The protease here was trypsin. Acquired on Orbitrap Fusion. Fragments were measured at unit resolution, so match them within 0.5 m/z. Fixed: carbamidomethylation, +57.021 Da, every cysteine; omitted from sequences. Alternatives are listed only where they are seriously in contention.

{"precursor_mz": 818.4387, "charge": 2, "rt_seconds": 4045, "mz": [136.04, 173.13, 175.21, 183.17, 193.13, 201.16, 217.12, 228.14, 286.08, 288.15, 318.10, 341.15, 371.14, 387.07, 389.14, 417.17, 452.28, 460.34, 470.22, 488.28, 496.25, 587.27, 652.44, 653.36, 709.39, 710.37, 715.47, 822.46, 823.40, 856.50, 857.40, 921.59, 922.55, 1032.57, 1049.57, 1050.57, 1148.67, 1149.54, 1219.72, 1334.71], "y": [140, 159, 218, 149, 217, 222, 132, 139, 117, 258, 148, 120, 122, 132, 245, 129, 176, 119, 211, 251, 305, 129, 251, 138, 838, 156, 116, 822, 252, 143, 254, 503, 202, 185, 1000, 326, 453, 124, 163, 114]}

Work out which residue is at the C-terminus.
The residue is arginine (R).

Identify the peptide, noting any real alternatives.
{"VTTDAVQVLGGVGYTR": "confident"}

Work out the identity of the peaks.
136.04  immonium Y
173.13  a2
175.21  y1
183.17  b2-H2O
201.16  b2
389.14  a4
417.17  b4
452.28  y9-H2O^2+
460.34  a5
470.22  b5-H2O
488.28  b5
496.25  y4
587.27  b6
652.44  y6
653.36  y6 13C
709.39  y7
710.37  y7 13C
715.47  b7
822.46  y8
823.40  y8 13C
921.59  y9
922.55  y9 13C
1032.57  y10-NH3
1049.57  y10
1050.57  y10 13C
1148.67  y11
1149.54  y11 13C
1219.72  y12
1334.71  y13